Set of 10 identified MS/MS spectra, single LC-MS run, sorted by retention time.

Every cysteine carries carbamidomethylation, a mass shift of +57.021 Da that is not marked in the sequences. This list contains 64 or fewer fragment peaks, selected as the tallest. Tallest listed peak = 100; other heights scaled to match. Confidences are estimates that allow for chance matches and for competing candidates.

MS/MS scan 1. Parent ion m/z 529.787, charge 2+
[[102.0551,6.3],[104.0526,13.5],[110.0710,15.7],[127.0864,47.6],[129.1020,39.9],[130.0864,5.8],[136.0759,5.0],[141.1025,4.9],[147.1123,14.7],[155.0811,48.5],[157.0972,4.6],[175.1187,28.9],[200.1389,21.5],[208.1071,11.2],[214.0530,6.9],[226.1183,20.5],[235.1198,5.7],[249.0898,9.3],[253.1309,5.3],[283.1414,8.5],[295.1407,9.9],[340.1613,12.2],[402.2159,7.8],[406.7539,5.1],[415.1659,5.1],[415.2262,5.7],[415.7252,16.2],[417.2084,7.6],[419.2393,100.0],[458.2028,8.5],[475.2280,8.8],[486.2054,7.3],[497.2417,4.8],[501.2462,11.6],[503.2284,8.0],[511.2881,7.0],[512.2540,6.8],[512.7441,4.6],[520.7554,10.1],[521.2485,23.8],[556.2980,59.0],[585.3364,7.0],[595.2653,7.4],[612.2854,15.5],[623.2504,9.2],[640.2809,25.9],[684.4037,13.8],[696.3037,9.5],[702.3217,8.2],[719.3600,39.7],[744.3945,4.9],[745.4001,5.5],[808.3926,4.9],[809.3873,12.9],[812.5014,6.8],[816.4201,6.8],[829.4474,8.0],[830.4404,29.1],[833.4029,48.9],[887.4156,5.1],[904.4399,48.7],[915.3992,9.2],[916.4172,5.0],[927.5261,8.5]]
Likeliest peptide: MDKVNNPLK (90%)
Formula: C45H79N13O14S | Monoisotopic mass: 1057.5590 Da
Fragment assignments: y1 at 147.11 | y5 at 585.34 | y6 at 684.40 | y7 at 812.50 | y7²⁺ at 406.75 | y8 at 927.53 | b6 at 702.32 | y1-H2O at 129.10 | y1-NH3 at 130.09 | imm M at 104.05
Likely also present: GPANYHPFR (2+, m/z 529.76): b2 at 155.08 | y1 at 175.12 | b3 at 226.12 | b4 at 340.16 | y3 at 419.24 | b5 at 503.23 | y4 at 556.30 | b6 at 640.28 | y5 at 719.36 | y6 at 833.40 | y7 at 904.44

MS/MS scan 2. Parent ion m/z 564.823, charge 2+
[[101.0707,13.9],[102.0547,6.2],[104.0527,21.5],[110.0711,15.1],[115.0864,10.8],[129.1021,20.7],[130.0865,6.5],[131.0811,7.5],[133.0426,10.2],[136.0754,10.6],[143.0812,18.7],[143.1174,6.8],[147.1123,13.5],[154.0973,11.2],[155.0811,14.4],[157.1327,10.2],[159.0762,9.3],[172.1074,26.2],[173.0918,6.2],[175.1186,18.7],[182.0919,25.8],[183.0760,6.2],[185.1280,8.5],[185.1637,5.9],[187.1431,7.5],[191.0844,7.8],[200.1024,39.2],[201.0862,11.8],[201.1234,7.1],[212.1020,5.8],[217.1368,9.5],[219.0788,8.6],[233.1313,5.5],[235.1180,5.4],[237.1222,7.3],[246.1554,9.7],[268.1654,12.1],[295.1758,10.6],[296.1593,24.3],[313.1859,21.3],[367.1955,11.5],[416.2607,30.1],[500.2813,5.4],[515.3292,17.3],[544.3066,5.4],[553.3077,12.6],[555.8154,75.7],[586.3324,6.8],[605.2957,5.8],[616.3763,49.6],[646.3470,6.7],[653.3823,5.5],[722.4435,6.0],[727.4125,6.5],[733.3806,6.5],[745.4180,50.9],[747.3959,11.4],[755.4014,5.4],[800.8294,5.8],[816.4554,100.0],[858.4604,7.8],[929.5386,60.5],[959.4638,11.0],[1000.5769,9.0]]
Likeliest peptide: QAIAETVGIAR (99%)
Formula: C48H85N15O16 | Monoisotopic mass: 1127.6299 Da
Fragment assignments: y1 at 175.12 | y2 at 246.16 | y4 at 416.26 | y5 at 515.33 | y6 at 616.38 | y7 at 745.42 | y8 at 816.46 | y9 at 929.54 | y10 at 1000.58 | b2 at 200.10 | b3 at 313.19 | y7-H2O at 727.41 | b2-H2O at 182.09 | b2-NH3 at 183.08 | b3-H2O at 295.18 | b3-NH3 at 296.16 | b4-NH3 at 367.20 | a1 at 101.07 | a2 at 172.11 | parent-H2O²⁺ at 555.82 | internal AI-CO at 157.13 | internal AE-CO at 173.09 | internal AI at 185.13 | internal AE at 201.09 | internal TV at 201.12 | imm E at 102.05

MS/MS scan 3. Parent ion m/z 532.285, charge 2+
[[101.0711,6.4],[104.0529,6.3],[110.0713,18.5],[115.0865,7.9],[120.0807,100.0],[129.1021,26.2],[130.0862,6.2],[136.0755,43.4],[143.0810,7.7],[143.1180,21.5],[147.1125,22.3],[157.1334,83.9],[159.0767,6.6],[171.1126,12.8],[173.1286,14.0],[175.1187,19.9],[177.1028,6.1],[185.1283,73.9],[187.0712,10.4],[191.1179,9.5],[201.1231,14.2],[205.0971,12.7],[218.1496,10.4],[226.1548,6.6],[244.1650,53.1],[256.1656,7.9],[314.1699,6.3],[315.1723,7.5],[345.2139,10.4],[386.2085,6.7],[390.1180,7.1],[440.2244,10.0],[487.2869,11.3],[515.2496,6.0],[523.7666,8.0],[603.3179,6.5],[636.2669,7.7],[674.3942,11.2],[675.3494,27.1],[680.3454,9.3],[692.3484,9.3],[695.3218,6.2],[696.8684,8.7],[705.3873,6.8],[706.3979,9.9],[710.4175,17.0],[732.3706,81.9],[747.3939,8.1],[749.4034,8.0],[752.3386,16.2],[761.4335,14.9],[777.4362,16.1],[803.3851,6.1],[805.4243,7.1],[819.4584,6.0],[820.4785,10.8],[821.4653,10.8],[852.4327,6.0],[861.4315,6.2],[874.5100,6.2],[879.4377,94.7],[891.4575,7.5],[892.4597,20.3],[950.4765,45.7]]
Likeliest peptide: IAFGGMAATPK (99%)
Formula: C48H78N12O13S | Monoisotopic mass: 1062.5532 Da
Fragment assignments: y1 at 147.11 | y2 at 244.17 | y3 at 345.21 | y5 at 487.29 | y7 at 675.35 | y8 at 732.37 | y9 at 879.44 | y9²⁺ at 440.22 | y10 at 950.48 | b2 at 185.13 | y1-H2O at 129.10 | y1-NH3 at 130.09 | y2-H2O at 226.15 | y9-H2O at 861.43 | a2 at 157.13 | parent-NH3²⁺ at 523.77 | internal AA-CO at 115.09 | internal AA at 143.08 | internal FG-CO at 177.10 | internal FG at 205.10 | imm M at 104.05 | imm F at 120.08

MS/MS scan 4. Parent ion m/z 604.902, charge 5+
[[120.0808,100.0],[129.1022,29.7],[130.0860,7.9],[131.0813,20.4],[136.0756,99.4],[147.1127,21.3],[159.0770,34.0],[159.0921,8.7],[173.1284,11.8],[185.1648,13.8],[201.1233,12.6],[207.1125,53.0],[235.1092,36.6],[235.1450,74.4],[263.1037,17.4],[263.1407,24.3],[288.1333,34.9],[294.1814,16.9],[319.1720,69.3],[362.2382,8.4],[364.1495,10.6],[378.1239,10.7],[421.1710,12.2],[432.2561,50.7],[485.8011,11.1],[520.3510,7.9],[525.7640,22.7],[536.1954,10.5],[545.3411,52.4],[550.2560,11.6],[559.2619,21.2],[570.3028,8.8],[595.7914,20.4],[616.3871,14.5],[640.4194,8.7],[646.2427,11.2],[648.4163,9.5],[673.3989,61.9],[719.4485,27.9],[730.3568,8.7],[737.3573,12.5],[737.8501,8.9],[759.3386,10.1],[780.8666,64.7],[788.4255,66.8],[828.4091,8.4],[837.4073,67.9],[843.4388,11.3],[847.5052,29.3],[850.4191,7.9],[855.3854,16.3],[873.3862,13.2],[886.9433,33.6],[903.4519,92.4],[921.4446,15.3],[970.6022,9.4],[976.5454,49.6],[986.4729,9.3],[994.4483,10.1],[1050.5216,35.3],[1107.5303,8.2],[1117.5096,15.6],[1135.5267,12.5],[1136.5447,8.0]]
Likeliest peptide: YVDGKPSEATSIVLSTQHLDESWDSKK (90%)
Formula: C132H206N34O47 | Monoisotopic mass: 3019.4775 Da
Fragment assignments: y1 at 147.11 | y3 at 362.24 | y8 at 994.45 | y9 at 1107.53 | y12²⁺ at 737.36 | y13²⁺ at 780.87 | y14²⁺ at 837.41 | y15²⁺ at 886.94 | b2 at 263.14 | b11 at 1135.53 | y1-H2O at 129.10 | y1-NH3 at 130.09 | y14-H2O²⁺ at 828.41 | b11-H2O at 1117.51 | b11-H2O²⁺ at 559.26 | a2 at 235.15 | imm Y at 136.08 | imm W at 159.09
Likely also present: GTFDDGALLGSR (2+, m/z 604.80): b2 at 159.08 | y3 at 319.17 | b4 at 421.17 | y4 at 432.26 | b5 at 536.20 | y5 at 545.34 | y7 at 673.40 | y8 at 788.43 | y9 at 903.45 | y10 at 1050.52

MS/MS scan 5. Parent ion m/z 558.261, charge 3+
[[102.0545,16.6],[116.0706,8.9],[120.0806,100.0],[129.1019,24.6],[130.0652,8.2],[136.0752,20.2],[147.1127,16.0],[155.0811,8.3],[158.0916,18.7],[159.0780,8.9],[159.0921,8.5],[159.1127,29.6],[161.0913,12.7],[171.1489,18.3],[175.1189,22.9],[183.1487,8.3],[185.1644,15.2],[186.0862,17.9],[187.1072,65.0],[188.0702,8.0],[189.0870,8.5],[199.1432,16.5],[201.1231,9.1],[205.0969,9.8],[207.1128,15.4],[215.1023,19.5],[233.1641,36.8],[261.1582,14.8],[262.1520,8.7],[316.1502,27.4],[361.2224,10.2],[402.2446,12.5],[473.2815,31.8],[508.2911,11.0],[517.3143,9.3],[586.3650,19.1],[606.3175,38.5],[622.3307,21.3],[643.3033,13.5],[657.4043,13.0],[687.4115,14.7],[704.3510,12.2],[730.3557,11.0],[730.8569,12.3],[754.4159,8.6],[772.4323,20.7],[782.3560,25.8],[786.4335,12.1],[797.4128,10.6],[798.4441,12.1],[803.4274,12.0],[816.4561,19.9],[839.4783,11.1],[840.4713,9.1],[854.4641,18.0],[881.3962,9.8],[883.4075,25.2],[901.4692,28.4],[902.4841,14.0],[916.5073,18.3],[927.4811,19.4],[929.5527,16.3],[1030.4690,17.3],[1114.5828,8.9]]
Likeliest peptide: NAAETGVFTCNFVSR (99%)
Formula: C71H109N21O24S | Monoisotopic mass: 1671.7675 Da
Fragment assignments: y1 at 175.12 | y2 at 262.15 | y3 at 361.22 | y4 at 508.29 | y5 at 622.33 | y6 at 782.36 | y7 at 883.41 | y8 at 1030.47 | b2 at 186.09 | b7 at 643.30 | a2 at 158.09 | imm E at 102.05 | imm F at 120.08

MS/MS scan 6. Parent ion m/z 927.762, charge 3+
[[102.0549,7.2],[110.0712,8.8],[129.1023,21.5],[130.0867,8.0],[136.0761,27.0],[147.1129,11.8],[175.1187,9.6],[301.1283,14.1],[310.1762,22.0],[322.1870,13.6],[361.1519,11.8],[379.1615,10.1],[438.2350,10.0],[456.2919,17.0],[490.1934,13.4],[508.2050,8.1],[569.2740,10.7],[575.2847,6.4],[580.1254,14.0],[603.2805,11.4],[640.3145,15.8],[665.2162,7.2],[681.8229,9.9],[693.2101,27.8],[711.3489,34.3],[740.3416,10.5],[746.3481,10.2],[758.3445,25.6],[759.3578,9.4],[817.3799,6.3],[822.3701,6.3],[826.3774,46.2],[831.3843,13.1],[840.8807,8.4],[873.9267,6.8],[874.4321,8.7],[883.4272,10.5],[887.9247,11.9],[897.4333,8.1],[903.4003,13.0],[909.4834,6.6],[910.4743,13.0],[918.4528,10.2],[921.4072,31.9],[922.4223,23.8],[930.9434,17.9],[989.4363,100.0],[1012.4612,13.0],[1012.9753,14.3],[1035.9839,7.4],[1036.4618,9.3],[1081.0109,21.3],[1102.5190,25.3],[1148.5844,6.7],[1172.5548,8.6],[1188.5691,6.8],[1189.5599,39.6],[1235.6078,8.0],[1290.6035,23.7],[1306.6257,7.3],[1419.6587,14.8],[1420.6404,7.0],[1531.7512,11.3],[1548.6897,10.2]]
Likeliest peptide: EGGYTIHYPSKEETSIYDAAMQYK (99%)
Formula: C124H181N29O42S | Monoisotopic mass: 2780.2640 Da
Fragment assignments: y1 at 147.11 | y2 at 310.18 | y3 at 438.24 | y4 at 569.27 | y5 at 640.31 | y6 at 711.35 | y7 at 826.38 | y8 at 989.44 | y9 at 1102.52 | y10 at 1189.56 | y11 at 1290.60 | y12 at 1419.66 | y13 at 1548.69 | y16²⁺ at 930.94 | y17²⁺ at 1012.46 | y18²⁺ at 1081.01 | b5 at 508.21 | b7 at 758.34 | b8 at 921.41 | b12²⁺ at 681.82 | b13²⁺ at 746.35 | b18²⁺ at 1035.98 | y1-H2O at 129.10 | y1-NH3 at 130.09 | y16-NH3²⁺ at 922.42 | b5-H2O at 490.19 | b6-H2O at 603.28 | b7-H2O at 740.34 | b8-H2O at 903.40 | b15-H2O²⁺ at 831.38 | b16-H2O²⁺ at 887.92 | a1 at 102.05 | internal HY at 301.13 | internal GGYT at 379.16 | imm H at 110.07 | imm Y at 136.08

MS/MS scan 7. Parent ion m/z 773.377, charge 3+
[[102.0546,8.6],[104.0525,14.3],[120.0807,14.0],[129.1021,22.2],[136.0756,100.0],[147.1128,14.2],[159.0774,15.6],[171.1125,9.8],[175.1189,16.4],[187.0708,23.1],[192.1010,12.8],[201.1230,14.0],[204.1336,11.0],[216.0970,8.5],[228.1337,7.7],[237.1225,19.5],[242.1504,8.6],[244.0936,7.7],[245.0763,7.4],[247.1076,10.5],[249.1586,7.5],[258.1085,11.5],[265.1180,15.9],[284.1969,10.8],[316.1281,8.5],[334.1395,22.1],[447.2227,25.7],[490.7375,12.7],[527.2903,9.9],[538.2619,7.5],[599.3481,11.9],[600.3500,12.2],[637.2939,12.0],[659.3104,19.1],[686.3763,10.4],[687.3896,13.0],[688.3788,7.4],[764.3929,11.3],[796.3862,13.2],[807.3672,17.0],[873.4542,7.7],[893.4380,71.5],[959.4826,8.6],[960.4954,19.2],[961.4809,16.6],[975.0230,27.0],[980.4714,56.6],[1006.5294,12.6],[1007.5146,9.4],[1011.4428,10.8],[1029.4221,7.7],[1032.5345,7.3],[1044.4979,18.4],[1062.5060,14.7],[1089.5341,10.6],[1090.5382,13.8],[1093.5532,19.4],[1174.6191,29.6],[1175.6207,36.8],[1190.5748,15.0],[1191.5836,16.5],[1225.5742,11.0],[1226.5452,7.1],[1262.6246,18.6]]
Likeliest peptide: EDFDKVGVATYLSPSTCLSTK (90%)
Formula: C101H160N24O36S | Monoisotopic mass: 2317.1148 Da
Fragment assignments: y1 at 147.11 | y7 at 796.39 | y8 at 893.44 | y8²⁺ at 447.22 | y9 at 980.47 | y9²⁺ at 490.74 | y10 at 1093.55 | y14²⁺ at 764.39 | b2 at 245.08 | b10 at 1062.51 | b11 at 1225.57 | y1-H2O at 129.10 | b10-H2O at 1044.50 | a1 at 102.05 | internal GVA at 228.13 | imm F at 120.08 | imm Y at 136.08

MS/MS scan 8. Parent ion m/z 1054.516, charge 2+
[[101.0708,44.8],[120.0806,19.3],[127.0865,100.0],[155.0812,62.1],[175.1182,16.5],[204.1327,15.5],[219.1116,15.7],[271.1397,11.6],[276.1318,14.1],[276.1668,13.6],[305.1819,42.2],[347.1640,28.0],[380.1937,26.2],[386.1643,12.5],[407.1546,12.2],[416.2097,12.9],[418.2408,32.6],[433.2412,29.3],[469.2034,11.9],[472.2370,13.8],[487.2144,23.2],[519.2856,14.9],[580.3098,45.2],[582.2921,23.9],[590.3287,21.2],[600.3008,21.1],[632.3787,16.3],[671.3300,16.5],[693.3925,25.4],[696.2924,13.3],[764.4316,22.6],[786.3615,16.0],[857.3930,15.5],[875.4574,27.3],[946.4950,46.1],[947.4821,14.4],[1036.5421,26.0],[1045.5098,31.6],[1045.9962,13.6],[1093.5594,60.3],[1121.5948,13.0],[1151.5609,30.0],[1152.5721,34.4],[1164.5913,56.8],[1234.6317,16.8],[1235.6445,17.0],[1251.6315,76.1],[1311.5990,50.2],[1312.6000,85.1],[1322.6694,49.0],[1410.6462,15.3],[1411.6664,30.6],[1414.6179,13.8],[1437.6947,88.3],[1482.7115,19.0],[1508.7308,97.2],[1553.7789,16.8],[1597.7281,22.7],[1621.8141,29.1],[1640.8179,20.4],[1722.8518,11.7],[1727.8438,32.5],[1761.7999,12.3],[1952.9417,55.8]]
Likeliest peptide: AAQDTLADASAFANETIAATR (99%)
Formula: C88H142N26O34 | Monoisotopic mass: 2107.0182 Da
Fragment assignments: y1 at 175.12 | y2 at 276.17 | y4 at 418.24 | y6 at 632.38 | y8 at 875.46 | y9 at 946.50 | y10 at 1093.56 | y11 at 1164.59 | y12 at 1251.63 | y13 at 1322.67 | y14 at 1437.69 | y15 at 1508.73 | y16 at 1621.81 | y17 at 1722.85 | b3 at 271.14 | b4 at 386.16 | b5 at 487.21 | b6 at 600.30 | b7 at 671.33 | b8 at 786.36 | b9 at 857.39 | b5-H2O at 469.20 | b6-H2O at 582.29 | parent-H2O²⁺ at 1045.51 | parent-NH3²⁺ at 1046.00 | internal AF at 219.11 | imm Q at 101.07 | imm F at 120.08

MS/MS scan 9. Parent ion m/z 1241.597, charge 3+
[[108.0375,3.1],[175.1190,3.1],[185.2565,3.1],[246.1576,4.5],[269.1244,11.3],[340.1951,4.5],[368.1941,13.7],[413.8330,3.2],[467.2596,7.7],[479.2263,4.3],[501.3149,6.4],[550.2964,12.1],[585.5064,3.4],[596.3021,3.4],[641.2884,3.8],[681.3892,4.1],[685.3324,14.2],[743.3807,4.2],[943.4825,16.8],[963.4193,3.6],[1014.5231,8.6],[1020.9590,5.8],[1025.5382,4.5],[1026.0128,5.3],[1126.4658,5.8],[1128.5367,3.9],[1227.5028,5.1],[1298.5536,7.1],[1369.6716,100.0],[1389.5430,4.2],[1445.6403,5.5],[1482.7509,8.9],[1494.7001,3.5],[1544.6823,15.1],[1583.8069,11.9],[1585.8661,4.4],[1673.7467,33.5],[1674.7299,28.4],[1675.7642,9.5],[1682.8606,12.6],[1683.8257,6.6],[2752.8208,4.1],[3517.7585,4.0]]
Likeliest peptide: KLM(+15.99)AEDSDGYTAFVEPGNVVTLPGSNAPETDAALAR (90%)
Formula: C160H252N42O58S | Monoisotopic mass: 3721.7781 Da
Fragment assignments: y1 at 175.12 | y2 at 246.16 | y5 at 501.31 | y9 at 943.48 | y10 at 1014.52 | y14 at 1369.67 | y14²⁺ at 685.33 | y15 at 1482.75 | y16 at 1583.81 | y17 at 1682.86 | y21²⁺ at 1025.54 | b9 at 963.42 | b10 at 1126.47 | b11 at 1227.50 | b12 at 1298.55 | b13 at 1445.64 | b14 at 1544.68 | b15 at 1673.75 | b19²⁺ at 1020.96 | b29-H2O²⁺ at 1494.70 | internal PGN at 269.12 | internal PGNV at 368.19 | internal PGNVV at 467.26

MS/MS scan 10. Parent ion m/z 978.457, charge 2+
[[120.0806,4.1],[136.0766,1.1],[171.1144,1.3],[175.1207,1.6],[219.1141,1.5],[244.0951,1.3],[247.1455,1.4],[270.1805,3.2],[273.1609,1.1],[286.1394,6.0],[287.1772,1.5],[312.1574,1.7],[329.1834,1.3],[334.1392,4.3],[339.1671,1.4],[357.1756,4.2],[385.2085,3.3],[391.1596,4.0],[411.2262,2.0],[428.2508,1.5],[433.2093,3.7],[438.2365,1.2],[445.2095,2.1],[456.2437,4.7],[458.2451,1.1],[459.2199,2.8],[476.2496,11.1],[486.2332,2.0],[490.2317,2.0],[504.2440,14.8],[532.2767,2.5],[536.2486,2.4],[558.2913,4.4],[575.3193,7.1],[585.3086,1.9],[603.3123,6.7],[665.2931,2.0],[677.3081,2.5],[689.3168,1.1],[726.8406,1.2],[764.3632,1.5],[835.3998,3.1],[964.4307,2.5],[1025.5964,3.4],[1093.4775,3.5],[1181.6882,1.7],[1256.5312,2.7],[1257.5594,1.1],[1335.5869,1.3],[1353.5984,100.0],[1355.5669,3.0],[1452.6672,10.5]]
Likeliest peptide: FADGLVPYEEAVETMER (99%)
Formula: C86H130N20O30S | Monoisotopic mass: 1954.8982 Da
Fragment assignments: y1 at 175.12 | y4 at 536.25 | y5 at 665.29 | y6 at 764.36 | y7 at 835.40 | y8 at 964.43 | y9 at 1093.48 | y10 at 1256.53 | y11 at 1353.60 | y11²⁺ at 677.31 | y12 at 1452.67 | y12²⁺ at 726.84 | b2 at 219.11 | b3 at 334.14 | b4 at 391.16 | b5 at 504.24 | b6 at 603.31 | y11-H2O at 1335.59 | b5-H2O at 486.23 | b6-H2O at 585.31 | a5 at 476.25 | a6 at 575.32 | internal GL at 171.11 | internal ADG at 244.10 | internal GLV at 270.18 | internal DGL at 286.14 | internal ADGL at 357.18 | internal DGLV at 385.21 | internal PYEEAV at 689.32 | imm F at 120.08 | imm Y at 136.08

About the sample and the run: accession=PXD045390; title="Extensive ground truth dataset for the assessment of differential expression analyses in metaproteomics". Proteolysis was carried out with trypsin. Spectra from Orbitrap Exploris 480, fragmentation method HCD.